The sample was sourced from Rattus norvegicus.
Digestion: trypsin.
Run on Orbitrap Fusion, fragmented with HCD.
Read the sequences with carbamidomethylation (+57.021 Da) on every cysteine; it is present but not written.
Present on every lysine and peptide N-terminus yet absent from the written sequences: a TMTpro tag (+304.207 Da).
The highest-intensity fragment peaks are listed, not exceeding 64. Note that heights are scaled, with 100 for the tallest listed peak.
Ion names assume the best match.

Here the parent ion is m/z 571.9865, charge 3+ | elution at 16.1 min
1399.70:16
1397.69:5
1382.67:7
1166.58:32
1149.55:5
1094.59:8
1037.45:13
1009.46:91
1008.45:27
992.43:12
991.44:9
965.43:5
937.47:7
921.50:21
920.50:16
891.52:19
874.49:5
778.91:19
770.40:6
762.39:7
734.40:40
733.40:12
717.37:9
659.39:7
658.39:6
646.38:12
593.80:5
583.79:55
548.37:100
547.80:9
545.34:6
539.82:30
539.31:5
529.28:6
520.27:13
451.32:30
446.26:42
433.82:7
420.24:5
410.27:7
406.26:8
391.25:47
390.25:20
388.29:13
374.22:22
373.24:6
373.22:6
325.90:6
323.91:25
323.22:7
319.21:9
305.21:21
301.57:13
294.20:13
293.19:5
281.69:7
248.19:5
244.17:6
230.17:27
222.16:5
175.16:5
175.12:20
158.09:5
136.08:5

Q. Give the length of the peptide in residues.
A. Number of residues: 9.

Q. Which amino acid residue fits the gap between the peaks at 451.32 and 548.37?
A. It works out to 97.05, which fits proline (P) (residue mass 97.05).

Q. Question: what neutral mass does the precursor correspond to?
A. 1712.938 Da, found by subtracting 1.00728 from the m/z and multiplying the difference by 3.

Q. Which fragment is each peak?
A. y1 +K = 451.32, y2 +P = 548.37, b1 +T = 406.26, b2^2+ +R = 281.69, b5 +TLD = 891.52, b5^2+ = 446.26, b7 +CD = 1166.58, b7^2+ = 583.79, b2-17 = 545.34, b3-17 = 646.38, b5-17 = 874.49, b7-17 = 1149.55, intact tag = 305.21

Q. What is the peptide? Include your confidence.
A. {"TRTLDCDPK": "99%"}

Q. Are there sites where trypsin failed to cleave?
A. n = 1; after R2.

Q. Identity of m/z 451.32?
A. At m/z 451.32 the ion is y1, which denotes the last residue (K), charge 1+.

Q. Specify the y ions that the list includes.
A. y1 and y2.